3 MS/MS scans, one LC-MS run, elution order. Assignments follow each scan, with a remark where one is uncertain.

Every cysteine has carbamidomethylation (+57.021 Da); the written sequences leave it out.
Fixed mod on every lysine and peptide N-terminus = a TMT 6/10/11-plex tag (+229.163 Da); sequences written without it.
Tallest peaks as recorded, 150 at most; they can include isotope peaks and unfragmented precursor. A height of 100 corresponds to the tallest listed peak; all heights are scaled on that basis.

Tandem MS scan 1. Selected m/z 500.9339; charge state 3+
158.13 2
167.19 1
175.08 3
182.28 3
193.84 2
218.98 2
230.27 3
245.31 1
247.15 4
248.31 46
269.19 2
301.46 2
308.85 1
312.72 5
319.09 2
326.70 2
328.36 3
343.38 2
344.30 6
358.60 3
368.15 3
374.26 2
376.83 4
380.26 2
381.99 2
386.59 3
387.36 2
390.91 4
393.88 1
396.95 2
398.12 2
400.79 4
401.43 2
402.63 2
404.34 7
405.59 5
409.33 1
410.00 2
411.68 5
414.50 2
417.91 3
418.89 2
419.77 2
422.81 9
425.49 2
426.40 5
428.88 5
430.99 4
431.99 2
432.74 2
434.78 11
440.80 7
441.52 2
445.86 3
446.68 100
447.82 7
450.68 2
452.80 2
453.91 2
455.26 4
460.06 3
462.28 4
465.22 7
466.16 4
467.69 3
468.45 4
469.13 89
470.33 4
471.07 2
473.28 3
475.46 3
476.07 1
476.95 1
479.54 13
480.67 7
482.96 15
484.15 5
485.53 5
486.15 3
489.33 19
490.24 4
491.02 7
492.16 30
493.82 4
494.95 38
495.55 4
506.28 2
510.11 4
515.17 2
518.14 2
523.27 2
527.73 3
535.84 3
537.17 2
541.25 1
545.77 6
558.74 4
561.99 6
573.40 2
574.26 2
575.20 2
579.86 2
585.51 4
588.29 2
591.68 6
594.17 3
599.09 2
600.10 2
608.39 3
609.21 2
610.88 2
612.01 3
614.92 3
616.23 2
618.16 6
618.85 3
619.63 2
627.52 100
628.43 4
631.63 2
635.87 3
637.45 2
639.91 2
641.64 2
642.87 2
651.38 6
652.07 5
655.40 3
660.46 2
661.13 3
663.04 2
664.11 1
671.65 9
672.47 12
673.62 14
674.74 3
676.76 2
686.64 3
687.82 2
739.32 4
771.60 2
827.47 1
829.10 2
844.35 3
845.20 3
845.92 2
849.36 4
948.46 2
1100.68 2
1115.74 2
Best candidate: none found

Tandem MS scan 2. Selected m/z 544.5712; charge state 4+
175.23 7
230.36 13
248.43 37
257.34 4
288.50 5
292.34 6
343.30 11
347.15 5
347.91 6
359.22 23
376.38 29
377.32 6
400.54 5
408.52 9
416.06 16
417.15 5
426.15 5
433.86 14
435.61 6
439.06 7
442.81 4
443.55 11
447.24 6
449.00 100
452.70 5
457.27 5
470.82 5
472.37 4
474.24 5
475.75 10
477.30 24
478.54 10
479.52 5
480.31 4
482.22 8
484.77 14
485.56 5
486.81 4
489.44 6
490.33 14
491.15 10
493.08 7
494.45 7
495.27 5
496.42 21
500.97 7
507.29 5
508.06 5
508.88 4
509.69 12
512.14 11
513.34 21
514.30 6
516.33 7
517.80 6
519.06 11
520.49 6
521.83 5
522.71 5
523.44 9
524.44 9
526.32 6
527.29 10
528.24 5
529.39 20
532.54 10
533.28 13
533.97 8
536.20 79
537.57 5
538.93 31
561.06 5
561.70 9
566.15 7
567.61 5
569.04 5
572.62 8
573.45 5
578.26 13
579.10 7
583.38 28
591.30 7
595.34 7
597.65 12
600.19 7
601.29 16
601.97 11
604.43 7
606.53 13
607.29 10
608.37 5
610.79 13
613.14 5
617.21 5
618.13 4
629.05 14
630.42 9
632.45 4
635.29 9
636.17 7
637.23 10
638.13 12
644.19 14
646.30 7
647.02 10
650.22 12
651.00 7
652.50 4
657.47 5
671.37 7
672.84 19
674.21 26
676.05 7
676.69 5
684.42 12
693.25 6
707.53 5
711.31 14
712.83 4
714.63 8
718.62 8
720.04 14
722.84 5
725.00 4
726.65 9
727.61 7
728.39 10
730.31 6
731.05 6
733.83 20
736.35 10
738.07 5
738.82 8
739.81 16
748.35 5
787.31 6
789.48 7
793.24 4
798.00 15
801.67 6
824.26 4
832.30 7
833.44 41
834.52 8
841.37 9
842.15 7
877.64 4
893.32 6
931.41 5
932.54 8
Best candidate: no confident match

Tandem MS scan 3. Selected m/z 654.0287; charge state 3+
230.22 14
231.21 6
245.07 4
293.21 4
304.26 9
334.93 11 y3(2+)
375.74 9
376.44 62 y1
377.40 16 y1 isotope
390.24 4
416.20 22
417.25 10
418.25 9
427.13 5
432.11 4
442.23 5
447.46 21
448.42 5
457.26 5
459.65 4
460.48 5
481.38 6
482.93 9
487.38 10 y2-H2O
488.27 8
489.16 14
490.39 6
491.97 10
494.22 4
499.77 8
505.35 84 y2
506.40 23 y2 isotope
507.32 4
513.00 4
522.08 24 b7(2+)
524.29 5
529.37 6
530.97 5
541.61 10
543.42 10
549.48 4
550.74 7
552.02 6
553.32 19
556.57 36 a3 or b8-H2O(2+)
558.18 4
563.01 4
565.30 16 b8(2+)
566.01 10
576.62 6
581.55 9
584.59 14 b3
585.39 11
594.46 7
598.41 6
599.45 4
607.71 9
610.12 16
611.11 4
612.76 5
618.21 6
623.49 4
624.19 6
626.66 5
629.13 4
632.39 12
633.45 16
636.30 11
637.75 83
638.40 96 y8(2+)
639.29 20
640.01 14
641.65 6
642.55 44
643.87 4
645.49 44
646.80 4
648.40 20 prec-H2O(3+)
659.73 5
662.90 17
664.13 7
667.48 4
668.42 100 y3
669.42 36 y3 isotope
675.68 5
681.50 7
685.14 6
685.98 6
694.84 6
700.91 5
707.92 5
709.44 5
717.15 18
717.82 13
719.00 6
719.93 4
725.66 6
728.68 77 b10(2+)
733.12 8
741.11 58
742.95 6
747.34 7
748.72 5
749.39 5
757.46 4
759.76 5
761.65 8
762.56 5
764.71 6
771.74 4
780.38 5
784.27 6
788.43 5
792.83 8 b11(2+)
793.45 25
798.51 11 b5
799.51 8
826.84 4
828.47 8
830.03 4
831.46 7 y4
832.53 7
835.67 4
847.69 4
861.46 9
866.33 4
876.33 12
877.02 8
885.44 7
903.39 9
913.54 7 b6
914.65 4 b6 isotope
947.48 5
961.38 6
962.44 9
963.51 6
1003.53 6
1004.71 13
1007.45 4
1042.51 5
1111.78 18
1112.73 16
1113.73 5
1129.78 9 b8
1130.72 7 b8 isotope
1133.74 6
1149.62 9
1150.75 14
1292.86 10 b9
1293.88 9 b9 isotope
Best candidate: LQLTLDESYYEK (prob. 90%)
Elemental formula: C84[13C]8H144N16[15N]2O28; Error: +1.8 ppm; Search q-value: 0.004

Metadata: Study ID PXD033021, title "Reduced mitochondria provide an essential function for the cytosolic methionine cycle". Organism of origin: Paratrimastix pyriformis. Recorded for this sample: material: cells; tmt channels: differential centrifugation subcellular fractions (LOPIT). Protein digestion was performed with trypsin. Data were collected with CID fragmentation on Orbitrap Fusion. MS2 resolution: low (0.5 m/z tolerance).